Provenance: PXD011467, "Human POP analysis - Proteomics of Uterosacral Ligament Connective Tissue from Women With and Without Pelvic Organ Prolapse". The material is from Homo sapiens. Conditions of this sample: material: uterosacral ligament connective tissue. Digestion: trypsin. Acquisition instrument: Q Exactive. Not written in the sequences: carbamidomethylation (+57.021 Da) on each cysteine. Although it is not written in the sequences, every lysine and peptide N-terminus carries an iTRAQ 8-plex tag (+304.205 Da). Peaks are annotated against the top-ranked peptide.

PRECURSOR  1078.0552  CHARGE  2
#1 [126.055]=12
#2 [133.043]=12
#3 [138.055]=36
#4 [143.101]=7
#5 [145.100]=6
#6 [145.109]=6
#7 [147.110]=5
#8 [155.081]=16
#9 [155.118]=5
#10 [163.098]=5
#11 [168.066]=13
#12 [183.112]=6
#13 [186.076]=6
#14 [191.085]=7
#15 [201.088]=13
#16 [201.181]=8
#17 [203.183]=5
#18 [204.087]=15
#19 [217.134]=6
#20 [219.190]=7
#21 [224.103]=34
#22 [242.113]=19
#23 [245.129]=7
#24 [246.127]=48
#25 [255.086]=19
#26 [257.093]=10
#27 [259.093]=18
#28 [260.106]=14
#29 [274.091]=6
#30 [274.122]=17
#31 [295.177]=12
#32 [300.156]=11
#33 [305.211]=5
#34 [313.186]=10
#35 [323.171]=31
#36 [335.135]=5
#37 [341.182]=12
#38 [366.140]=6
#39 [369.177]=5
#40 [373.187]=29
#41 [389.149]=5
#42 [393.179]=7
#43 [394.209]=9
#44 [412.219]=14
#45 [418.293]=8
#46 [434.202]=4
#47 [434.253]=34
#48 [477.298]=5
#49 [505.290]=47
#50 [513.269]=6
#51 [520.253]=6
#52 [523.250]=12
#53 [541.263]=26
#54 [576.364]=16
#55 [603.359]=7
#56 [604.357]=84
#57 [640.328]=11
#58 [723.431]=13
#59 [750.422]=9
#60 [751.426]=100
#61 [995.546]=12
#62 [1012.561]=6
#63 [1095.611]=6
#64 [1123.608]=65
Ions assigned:
133.043 imm C(cam)
224.103 int PGS-H2O
242.113 int PGS
300.156 int VAE
305.211 whole tag
341.182 int PGSV
373.187 int PFQ
389.149 int EVC
393.179 y3
412.219 int PGSVA
434.253 b1
477.298 a2
505.290 b2
520.253 int FPFQ
541.263 int PGSVAE
576.364 a3
604.357 b3
723.431 a4
751.426 b4
995.546 b6
1095.611 a7
1123.608 b7
Sequence: EAVFPFQPGSVAEVCIT, favoured, 70%